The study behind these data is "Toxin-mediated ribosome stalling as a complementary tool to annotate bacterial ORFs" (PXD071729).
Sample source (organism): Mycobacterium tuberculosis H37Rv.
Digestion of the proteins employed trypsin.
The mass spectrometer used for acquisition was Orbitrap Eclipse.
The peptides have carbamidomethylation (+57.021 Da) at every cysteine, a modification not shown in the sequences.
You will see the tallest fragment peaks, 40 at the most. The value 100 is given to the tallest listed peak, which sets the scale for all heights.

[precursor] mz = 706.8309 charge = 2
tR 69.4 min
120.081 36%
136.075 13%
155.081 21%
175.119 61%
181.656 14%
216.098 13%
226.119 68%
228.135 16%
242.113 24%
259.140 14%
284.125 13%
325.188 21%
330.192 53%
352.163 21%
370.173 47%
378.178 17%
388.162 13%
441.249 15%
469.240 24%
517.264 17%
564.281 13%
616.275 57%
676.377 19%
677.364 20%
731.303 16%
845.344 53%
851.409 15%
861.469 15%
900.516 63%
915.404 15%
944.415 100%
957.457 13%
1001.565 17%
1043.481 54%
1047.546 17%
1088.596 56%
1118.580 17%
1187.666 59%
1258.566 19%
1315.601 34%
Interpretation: PGSQVVNDYYDR
Probability: 0.90
Alternative assignments: none close
Calculated mass: 1411.6368 Da
Backbone bonds with an ion: 9 of 11
Cleavage: one end was not made by the enzyme
Order not shown by the fragments: Y9-D11
Ion assignments: 136.08 (Y immonium), 155.08 (b2), 175.12 (y1), 216.10 (internal-SQ), 228.14 (internal-QV), 242.11 (b3), 352.16 (b4-H2O), 370.17 (b4), 441.25 (a5), 469.24 (b5), 616.28 (y4), 731.30 (y5), 845.34 (y6), 944.42 (y7), 1043.48 (y8), 1258.57 (y10), 1315.60 (y11)